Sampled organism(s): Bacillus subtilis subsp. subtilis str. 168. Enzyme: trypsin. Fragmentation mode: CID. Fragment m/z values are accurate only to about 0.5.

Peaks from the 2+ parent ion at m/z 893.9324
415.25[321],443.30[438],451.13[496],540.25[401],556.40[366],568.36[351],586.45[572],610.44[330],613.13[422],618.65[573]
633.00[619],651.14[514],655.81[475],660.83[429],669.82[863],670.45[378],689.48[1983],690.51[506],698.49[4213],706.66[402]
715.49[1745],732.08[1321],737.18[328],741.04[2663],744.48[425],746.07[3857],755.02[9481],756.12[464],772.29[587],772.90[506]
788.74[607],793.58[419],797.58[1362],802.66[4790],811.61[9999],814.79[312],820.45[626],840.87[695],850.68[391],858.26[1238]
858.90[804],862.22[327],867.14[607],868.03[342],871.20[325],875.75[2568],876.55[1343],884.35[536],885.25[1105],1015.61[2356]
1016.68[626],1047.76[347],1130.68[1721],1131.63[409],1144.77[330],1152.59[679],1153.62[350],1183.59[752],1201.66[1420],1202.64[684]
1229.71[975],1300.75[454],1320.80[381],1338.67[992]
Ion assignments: 540.25 -> b5-H2O, 568.36 -> y5-H2O, 586.45 -> y5, 669.82 -> b12++, 698.49 -> b13++ or y6-NH3, 715.49 -> y6, 744.48 -> a7, 746.07 -> b14-H2O++, 755.02 -> b14++, 772.29 -> b7, 802.66 -> y7, 811.61 -> b15++, 885.25 -> prec-H2O++, 1015.61 -> y9, 1016.68 -> y9 13C, 1130.68 -> y10, 1131.63 -> y10 13C, 1183.59 -> b11-H2O, 1201.66 -> b11, 1202.64 -> b11 13C, 1229.71 -> y11, 1300.75 -> y12, 1338.67 -> b12
Likeliest peptide: ELDEAVDGRSEHGLLF, probability 99%
Theoretical neutral mass: 1785.8533 Da | Mass error: -1.7 ppm | Intensity explained: 63% | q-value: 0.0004 | Protein: Glutamyl-tRNA(Gln) amidotransferase subunit A (gatA, O06491) | Residues: 57-72 | Organism: Bacillus subtilis | Cleavage: one end was not made by the enzyme | Order not shown by the fragments: E1-E4, G8-R9, G13-L14